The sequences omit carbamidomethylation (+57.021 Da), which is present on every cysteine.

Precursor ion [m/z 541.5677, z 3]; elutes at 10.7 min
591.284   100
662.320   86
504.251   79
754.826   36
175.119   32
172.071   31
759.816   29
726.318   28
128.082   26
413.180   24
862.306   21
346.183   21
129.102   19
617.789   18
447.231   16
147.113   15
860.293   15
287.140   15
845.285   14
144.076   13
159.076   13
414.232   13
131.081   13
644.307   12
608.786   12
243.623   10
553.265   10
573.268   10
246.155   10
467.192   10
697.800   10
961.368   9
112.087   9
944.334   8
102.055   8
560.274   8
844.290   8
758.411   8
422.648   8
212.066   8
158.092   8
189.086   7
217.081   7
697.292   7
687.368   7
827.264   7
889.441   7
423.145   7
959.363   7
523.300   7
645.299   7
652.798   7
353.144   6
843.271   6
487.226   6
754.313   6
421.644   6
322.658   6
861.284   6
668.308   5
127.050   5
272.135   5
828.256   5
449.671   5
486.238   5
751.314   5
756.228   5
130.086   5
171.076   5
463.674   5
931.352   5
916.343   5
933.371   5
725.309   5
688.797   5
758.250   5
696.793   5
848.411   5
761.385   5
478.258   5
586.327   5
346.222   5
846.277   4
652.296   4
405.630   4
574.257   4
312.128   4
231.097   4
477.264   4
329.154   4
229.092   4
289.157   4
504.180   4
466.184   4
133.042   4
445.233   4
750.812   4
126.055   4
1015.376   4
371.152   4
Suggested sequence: NGGCDRDSVASGTGNR
Probability correct: 99%
Close rivals: n/a
Elemental formula: C59H99N25O27S
Theoretical neutral mass: 1621.6863 Da
Error: -3.1 ppm
Intensity explained: 64%
Species: Marchantia polymorpha
Observed mass: 1621.681 Da
Labelled peaks: 175.12 [y1], 289.16 [y2], 346.18 [y3], 447.23 [y4], 504.25 [y5], 591.28 [y6], 662.32 [y7], 761.39 [y8], 848.41 [y9], 560.27 [y11^2+], 617.79 [y12^2+], 697.80 [y13^2+], 726.32 [y14^2+], 754.83 [y15^2+], 172.07 [b2], 229.09 [b3], 862.31 [b8], 961.37 [b9], 158.09 [y1-17], 272.14 [y2-17], 329.15 [y3-17], 486.24 [y5-18], 487.23 [y5-17], 243.62 [y5-18^2+], 573.27 [y6-18], 574.26 [y6-17], 287.14 [y6-18^2+], 644.31 [y7-18], 645.30 [y7-17], 322.66 [y7-18^2+], 608.79 [y12-18^2+], 688.80 [y13-18^2+], 212.07 [b3-17], 758.25 [b7-17], 844.29 [b8-18], 845.29 [b8-17], 422.65 [b8-18^2+], 423.15 [b8-17^2+], 944.33 [b9-17], 1015.38 [b10-17], 144.08 [a2], 131.08 [int(AS-28)], 159.08 [int(AS)], 112.09 [R-17 immonium], 133.04 [C(cam) immonium]

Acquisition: Derived from Marchantia polymorpha. Sample conditions: run type: fraction series; material: thallus with rhizoids; pooled conditions: Tak-1, Tak-2, Mpfer-1, Mpmri-1; extract: strong cation exchange fractionation; fraction: SCX fraction 7. Cleavage enzyme: trypsin. The instrument in this experiment was Q Exactive Plus; ions were fragmented by HCD.